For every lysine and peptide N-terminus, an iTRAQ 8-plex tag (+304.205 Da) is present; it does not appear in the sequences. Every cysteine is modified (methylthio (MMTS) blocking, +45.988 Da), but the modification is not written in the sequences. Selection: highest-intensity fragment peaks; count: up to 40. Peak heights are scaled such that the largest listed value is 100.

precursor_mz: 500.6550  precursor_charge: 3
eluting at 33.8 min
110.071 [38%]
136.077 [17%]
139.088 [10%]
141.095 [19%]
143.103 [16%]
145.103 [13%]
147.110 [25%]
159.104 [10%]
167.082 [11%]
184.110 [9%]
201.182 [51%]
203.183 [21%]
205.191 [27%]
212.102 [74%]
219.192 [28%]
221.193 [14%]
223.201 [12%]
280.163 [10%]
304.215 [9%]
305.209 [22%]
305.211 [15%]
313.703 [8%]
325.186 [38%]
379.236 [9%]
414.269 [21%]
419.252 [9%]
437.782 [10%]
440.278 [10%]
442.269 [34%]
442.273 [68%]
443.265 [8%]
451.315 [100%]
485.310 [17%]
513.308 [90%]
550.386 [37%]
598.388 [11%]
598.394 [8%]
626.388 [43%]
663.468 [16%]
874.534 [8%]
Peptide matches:
* HAIPNLVK [0.99]
Precursor error: -0.9 ppm
Backbone bonds with an ion: 6 of 7
Source protein: Catenin delta-1 (CTNND1, O60716)
Location: 750-757
Peaks accounted for: y1 451.315; y2 550.386; y3 663.468; y5++ 437.782; b1 442.273; b2 513.308; b3 626.388; b3++ 313.703; b5++ 419.252; a1 414.269; a2 485.310; a3 598.394; internal PN-CO 184.110; internal PN 212.102; internal IPN 325.186; imm(H) 110.071; tag ion 305.211

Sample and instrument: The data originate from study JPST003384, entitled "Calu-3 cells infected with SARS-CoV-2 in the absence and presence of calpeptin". Organism(s): Homo sapiens. Sample details: strain: Calu-3; material: cells. The protease here was trypsin. The instrument was TripleTOF 5600.